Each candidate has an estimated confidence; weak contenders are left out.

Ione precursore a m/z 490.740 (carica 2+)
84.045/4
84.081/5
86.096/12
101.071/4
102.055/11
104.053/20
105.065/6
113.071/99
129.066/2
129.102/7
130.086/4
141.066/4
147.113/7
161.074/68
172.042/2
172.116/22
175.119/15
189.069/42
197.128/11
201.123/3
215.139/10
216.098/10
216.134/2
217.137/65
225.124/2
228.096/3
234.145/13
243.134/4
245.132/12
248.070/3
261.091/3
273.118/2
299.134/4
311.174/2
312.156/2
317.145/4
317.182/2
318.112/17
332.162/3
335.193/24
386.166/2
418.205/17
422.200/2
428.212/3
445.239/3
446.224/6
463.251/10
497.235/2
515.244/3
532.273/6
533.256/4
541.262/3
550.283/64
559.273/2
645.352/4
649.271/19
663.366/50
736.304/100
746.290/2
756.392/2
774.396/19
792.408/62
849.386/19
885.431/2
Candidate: GMEISQTSK (prob. 99%)
Modifications: none | Monoisotopic mass: 979.4644 Da | Matched intensity: 54% | Bonds covered: 7 of 8 | From protein: Uncharacterized protein (TGME49_217680, S8EUV4) | Protein positions: 163-171 | Neutral mass: 979.465 Da | Order taken from the database: G1-M2
Marked peaks:
| m/z | ion |
|---|---|
| 84.045 | Imm-E-18 |
| 84.081 | Imm-K-17 |
| 86.096 | Imm-L/I |
| 101.071 | Imm-Q |
| 102.055 | Imm-E |
| 104.053 | Imm-M |
| 129.102 | y1-18 |
| 130.086 | y1-17 |
| 147.113 | y1 |
| 161.074 | a2 |
| 189.069 | b2 |
| 201.123 | internal-IS |
| 215.139 | internal-EI-28 |
| 216.098 | internal-SQ |
| 216.134 | y2-18 |
| 225.124 | internal-EI-18 |
| 234.145 | y2 |
| 243.134 | internal-EI |
| 261.091 | internal-ME |
| 299.134 | internal-SQT-18 |
| 317.145 | internal-SQT |
| 317.182 | y3-18 |
| 318.112 | b3 |
| 335.193 | y3 |
| 445.239 | y4-18 |
| 446.224 | y4-17 |
| 463.251 | y4 |
| 532.273 | y5-18 |
| 533.256 | y5-17 |
| 550.283 | y5 |
| 645.352 | y6-18 |
| 663.366 | y6 |
| 774.396 | y7-18 |
| 792.408 | y7 |

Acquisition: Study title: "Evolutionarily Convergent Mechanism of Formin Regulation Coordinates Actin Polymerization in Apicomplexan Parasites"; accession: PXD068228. The specimen is from Toxoplasma gondii ME49. Sample details: strain: ME49; extract: in-gel tryptic digest. Digestion was done with trypsin. Tandem mass spectra were obtained on Orbitrap Eclipse.